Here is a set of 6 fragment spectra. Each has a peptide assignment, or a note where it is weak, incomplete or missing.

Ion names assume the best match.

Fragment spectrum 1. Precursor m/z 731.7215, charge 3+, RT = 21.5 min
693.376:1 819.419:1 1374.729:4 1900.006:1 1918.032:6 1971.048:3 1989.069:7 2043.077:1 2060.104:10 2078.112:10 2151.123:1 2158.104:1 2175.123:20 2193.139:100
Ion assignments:
  819.42 y8
  1374.73 b11
  1918.03 b16
  1989.07 b17
  2060.10 b18
  1900.01 b16-H2O
  1971.05 b17-H2O
  2043.08 b18-NH3
  2193.14 parent
Call: RRRPENPKPQDGKETKAAD (about even, 60%)
Neutral mass: 2192.143 Da

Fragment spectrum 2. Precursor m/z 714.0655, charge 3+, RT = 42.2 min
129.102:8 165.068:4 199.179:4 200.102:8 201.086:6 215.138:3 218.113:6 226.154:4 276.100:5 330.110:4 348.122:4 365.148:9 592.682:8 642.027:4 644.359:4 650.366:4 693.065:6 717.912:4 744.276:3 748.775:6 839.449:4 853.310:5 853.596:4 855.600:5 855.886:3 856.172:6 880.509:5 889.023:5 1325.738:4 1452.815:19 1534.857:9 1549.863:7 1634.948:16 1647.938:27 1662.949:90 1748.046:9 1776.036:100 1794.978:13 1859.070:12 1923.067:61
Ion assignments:
  218.11 y2
  365.15 y3
  226.15 b2
  1452.82 b13
  1549.86 b14
  1662.95 b15
  1776.04 b16
  1923.07 b17
  200.10 y2-H2O
  201.09 y2-NH3
  348.12 y3-NH3
  717.91 b13-H2O++
  1859.07 b17-CH4SO
  1634.95 a15
  1748.05 a16
  276.10 int. M(+15.99)Q
Call: KPPKPVSKMRMATPLLM(+15.99)QA (highly likely, 90%)
Monoisotopic mass: 2139.1730 Da | Explained intensity: 71% | Backbone bonds with an ion: 6 of 18 | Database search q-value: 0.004 | Neutral mass: 2139.175 Da

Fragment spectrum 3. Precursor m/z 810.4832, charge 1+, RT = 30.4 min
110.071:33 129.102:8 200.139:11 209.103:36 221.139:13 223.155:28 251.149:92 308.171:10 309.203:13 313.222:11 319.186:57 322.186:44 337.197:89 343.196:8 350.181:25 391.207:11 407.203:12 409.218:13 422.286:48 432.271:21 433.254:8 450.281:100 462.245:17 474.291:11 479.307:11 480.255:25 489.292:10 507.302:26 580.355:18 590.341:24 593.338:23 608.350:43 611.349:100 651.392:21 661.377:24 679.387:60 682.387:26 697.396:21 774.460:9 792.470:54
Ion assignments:
  474.29 y5
  611.35 y6
  682.39 y7
  200.14 b2
  337.20 b3
  450.28 b4
  507.30 b5
  608.35 b6
  679.39 b7
  343.20 y4-H2O
  593.34 y6-H2O
  432.27 b4-H2O
  433.25 b4-NH3
  489.29 b5-H2O
  590.34 b6-H2O
  661.38 b7-H2O
  309.20 a3
  422.29 a4
  479.31 a5
  580.36 a6
  651.39 a7
  792.47 parent-H2O
  209.10 int. AH
  223.16 int. HL-CO
  251.15 int. HL
  308.17 int. HLG
  322.19 int. AHL
  409.22 int. HLGT
  110.07 imm H
Call: KAHLGTAL (almost certain, 99%)
Monoisotopic mass: 809.4759 Da | Explained intensity: 83% | Backbone bonds with an ion: 7 of 7 | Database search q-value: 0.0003 | Neutral mass: 809.476 Da

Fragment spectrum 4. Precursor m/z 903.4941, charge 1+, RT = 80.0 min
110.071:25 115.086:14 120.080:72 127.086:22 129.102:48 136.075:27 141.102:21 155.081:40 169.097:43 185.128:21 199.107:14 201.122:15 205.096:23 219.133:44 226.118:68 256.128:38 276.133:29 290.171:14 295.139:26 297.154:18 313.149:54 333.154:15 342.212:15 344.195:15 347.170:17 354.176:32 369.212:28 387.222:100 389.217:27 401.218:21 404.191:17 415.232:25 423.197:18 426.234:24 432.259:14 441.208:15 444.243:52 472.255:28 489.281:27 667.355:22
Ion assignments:
  219.13 y2
  290.17 y3
  387.22 y4
  444.24 y5
  185.13 b2
  389.22 b4
  201.12 y2-H2O
  369.21 y4-H2O
  426.23 y5-H2O
  667.36 b8-H2O
  226.12 int. AGP
  256.13 int. PAS
  276.13 int. FGA
  297.15 int. AGPA
  313.15 int. GPAS
  333.15 int. FGAG
  120.08 imm F
Call: ALFGAGPASI (almost certain, 99%)
Monoisotopic mass: 902.4862 Da | Explained intensity: 54% | Backbone bonds with an ion: 6 of 9 | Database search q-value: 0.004 | Neutral mass: 902.487 Da

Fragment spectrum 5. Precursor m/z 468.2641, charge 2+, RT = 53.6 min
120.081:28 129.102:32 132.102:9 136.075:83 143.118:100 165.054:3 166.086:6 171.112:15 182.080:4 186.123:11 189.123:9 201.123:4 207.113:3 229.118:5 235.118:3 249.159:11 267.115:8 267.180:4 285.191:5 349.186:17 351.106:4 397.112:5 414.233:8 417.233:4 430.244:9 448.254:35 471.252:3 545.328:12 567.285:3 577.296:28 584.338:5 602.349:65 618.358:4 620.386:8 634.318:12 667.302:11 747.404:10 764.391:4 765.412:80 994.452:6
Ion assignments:
  132.10 y1
  189.12 y2
  417.23 y4
  545.33 y5
  602.35 y6
  765.41 y7
  171.11 b2
  618.36 b6
  747.40 b7
  584.34 y6-H2O
  143.12 a2
  186.12 int. GK
  201.12 int. VE-CO
  229.12 int. VE
  285.19 int. GKV
  349.19 int. YGK
  414.23 int. GKVE
  448.25 int. YGKV
  136.08 imm Y
Call: GLYGKVEGL (almost certain, 99%)
Monoisotopic mass: 934.5124 Da | Explained intensity: 71% | Backbone bonds with an ion: 7 of 8 | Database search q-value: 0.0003 | Neutral mass: 934.514 Da

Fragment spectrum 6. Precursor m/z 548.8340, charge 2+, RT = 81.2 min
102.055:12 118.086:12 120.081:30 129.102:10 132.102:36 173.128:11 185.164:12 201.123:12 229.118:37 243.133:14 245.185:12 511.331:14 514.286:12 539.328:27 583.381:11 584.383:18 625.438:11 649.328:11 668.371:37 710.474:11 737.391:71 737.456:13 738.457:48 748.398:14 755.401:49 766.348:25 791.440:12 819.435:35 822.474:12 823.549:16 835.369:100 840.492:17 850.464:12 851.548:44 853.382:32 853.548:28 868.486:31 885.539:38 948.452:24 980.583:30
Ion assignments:
  118.09 y1
  514.29 y5
  583.38 b5
  737.46 b7
  229.12 y2-H2O
  102.06 imm E
Call: KLLDIPGLEV (more likely than not, 70%)
Neutral mass: 1095.653 Da

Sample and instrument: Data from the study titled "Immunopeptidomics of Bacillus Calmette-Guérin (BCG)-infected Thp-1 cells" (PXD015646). A protease was not used on the sample before the peptides were measured. Which instrument? Orbitrap Fusion Lumos.